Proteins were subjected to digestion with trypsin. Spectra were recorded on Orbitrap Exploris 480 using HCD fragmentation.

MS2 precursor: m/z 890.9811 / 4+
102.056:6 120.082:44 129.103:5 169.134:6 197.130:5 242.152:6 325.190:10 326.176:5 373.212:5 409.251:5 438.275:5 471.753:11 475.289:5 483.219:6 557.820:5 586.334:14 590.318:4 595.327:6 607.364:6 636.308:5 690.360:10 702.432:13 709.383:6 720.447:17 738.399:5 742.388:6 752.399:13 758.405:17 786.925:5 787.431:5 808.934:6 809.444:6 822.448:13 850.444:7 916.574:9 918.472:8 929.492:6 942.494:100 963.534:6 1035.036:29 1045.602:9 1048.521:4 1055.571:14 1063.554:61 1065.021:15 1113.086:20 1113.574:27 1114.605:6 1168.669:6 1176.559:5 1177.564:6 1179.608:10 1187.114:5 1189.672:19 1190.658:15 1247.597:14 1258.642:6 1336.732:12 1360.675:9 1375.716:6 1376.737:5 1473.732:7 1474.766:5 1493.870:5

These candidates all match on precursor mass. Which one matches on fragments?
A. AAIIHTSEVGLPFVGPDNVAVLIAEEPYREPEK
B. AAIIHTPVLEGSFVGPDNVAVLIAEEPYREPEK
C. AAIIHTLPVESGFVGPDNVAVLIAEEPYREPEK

Choice C (AAIIHTLPVESGFVGPDNVAVLIAEEPYREPEK).

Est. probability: 0.99
Interpreted peaks:
mz,ion
373.212,y3
918.472,y7
1176.559,y9
1247.597,y10
1360.675,y11
1473.732,y12
786.925,y13^2
822.448,y14^2
1035.036,y18^2
690.360,y18^3
1063.554,y19^2
1113.086,y20^2
742.388,y20^3
1258.642,y23^2
607.364,b6
720.447,b7
409.251,b8^2
916.574,b9
1045.602,b10
1189.672,b12
595.327,b12^2
1336.732,b13
129.103,y1-H2O
702.432,b7-H2O
1114.605,b11-H2O
557.820,b11-H2O^2
586.334,b12-H2O^2
709.383,b14-H2O^2
169.134,PV-CO internal
197.130,PV internal
102.056,imm. E
120.082,imm. F
787.431,y13^2 iso1
1177.564,y9 iso1